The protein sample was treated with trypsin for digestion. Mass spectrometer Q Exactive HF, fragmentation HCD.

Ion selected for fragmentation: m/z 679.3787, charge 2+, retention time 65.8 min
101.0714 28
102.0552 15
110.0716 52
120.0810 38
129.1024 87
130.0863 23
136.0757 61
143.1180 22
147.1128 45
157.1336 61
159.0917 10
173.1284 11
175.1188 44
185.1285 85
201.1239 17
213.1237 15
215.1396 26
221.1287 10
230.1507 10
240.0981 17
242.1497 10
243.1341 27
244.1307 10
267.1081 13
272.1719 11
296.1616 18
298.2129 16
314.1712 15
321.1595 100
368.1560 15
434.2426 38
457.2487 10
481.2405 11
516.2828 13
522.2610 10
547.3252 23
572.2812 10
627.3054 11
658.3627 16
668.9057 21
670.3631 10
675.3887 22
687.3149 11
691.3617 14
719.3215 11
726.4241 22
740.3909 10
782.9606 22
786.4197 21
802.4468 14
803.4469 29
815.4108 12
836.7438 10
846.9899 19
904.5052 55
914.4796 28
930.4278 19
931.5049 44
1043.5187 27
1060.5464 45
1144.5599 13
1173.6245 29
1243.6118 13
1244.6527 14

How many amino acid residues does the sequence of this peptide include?
11 residues long.

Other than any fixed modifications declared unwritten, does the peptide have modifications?
Yes. Mods: propionamide on C10.

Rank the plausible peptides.
LALEQQQLIC(pam)K, 99%

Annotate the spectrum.
147.11 -> y1; 321.16 -> y2; 434.24 -> y3; 547.33 -> y4; 675.39 -> y5; 803.45 -> y6; 931.50 -> y7; 1060.55 -> y8; 1173.62 -> y9; 185.13 -> b2; 298.21 -> b3; 129.10 -> y1-H2O; 130.09 -> y1-NH3; 658.36 -> y5-NH3; 786.42 -> y6-NH3; 914.48 -> y7-NH3; 1043.52 -> y8-NH3; 522.26 -> y8-NH3 2+; 157.13 -> a2; 215.14 -> int LE-CO; 242.15 -> int QL; 243.13 -> int LE; 296.16 -> int ALE-H2O; 314.17 -> int ALE; 101.07 -> immonium Q; 102.06 -> immonium E

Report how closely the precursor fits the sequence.
Theoretical m/z 679.3790; mass error -0.5 ppm.